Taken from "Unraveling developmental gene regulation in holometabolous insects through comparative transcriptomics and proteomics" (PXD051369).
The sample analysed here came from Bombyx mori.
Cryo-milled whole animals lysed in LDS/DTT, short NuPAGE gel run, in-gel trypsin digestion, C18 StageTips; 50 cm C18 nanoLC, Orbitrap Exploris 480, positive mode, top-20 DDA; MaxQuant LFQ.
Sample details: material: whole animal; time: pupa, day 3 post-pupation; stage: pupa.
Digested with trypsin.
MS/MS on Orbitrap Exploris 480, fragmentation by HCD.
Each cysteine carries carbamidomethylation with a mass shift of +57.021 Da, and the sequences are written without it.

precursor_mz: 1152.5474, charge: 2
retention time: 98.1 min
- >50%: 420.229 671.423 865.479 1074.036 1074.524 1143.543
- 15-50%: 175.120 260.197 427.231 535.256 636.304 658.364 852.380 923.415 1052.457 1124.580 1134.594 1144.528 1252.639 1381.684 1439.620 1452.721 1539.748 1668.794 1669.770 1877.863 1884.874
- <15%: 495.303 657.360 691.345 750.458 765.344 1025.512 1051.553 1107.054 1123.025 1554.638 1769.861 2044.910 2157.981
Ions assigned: 260.197 is y(2), 420.229 is y(3), 427.231 is b(3), 535.256 is y(4), 636.304 is y(5), 691.345 is b(11)²⁺, 750.458 is b(6), 765.344 is y(6), 852.380 is y(7), 865.479 is b(7), 923.415 is y(8), 1025.512 is b(8), 1052.457 is y(9), 1074.036 is y(18)²⁺, 1124.580 is b(9), 1143.543 is prec-H2O²⁺, 1252.639 is b(10), 1381.684 is b(11), 1439.620 is y(12), 1452.721 is b(12), 1539.748 is b(13), 1554.638 is y(13), 1668.794 is b(14), 1877.863 is y(16), 1884.874 is b(16), 2044.910 is b(17), 2157.981 is b(18)
Candidates:
#1 (+42.01)-DIRPILDCVQEASETDCLK, more likely than not